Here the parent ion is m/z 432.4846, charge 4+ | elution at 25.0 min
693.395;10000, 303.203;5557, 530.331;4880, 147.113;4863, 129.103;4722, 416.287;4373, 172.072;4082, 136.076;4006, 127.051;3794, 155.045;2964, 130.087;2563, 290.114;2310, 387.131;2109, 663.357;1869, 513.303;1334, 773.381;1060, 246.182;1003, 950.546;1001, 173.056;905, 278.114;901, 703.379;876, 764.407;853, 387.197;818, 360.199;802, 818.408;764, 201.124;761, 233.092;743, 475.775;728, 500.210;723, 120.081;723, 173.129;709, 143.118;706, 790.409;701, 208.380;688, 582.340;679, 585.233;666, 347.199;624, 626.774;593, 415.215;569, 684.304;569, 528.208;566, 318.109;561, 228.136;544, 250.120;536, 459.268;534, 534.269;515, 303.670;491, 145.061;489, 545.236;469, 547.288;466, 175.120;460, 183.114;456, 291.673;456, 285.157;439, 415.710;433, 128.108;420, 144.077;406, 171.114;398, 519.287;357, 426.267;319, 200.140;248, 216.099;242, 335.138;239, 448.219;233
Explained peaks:
- 129.103: y1-H2O
- 130.087: y1-NH3
- 136.076: imm. Y
- 147.113: y1
- 200.140: y2-H2O
- 201.124: a2
- 291.673: y5 2+
- 475.775: y9 2+
- 582.340: y5
- 950.546: y9
Assignment: LDGAEYKPTAVHQVAK
Estimated confidence: 0.60
Neutral mass: 1725.909 Da
Likely co-fragmented peptide: GNYNIGVK (2+, m/z 432.73): b2 172.072, y2 246.182, y3 303.203, b3 335.138, y4 416.287, y5 530.331, y6 693.395

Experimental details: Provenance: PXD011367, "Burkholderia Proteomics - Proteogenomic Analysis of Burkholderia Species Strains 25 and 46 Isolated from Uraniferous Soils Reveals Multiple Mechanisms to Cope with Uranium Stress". Organism: Burkholderia sp. H5.7(2011). Cell pellets lysed in SDS buffer with freeze-thaw and bead beating; SDS-PAGE lanes cut into four sections, in-gel trypsin digestion; nanoLC C18 60 min gradient, Q Exactive HF data-dependent MS/MS; three technical replicates. Experimental condition: strain: SRS-46; genome: SAMN08567954; material: cells; treatment: untreated (no uranium); dose: 0 µM uranium; time: 1 day; medium: 4 M medium with 0.04% yeast extract. The protein sample was treated with trypsin for digestion.